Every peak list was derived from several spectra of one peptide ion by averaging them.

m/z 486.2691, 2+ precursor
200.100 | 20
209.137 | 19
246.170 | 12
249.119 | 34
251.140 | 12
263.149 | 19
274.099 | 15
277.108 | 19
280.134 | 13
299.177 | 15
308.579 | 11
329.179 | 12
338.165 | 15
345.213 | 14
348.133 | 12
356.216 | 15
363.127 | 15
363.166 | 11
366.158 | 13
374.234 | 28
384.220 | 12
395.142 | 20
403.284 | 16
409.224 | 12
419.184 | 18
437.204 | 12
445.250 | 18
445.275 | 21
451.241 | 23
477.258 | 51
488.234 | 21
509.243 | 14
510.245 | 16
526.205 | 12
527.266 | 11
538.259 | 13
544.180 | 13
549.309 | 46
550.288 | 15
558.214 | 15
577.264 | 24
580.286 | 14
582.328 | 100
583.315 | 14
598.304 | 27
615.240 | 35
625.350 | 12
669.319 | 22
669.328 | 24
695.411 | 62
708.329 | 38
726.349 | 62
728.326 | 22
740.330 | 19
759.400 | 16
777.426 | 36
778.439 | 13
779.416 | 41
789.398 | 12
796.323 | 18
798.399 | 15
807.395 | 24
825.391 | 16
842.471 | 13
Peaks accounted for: y2 at 246.170, y4 at 374.234, y5 at 445.275, y6 at 582.328, y7 at 695.411, y8 at 842.471, b2 at 277.108, b4 at 527.266, b5 at 598.304, b6 at 669.328, b7 at 726.349, b8 at 825.391, b4-H2O at 509.243, b5-H2O at 580.286, b7-H2O at 708.329, b8-H2O at 807.395, a2 at 249.119, prec-H2O++ at 477.258, int AAG at 200.100, int HAA at 280.134
Sequence: EFLHAAGVK, confident, 99%
Modified residues: none; Molecular formula: C45H70N12O12; Matched intensity: 44%; Order not fixed by the main ion series: none

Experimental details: Organism: Zea mays. For these spectra the fragmentation method was CID.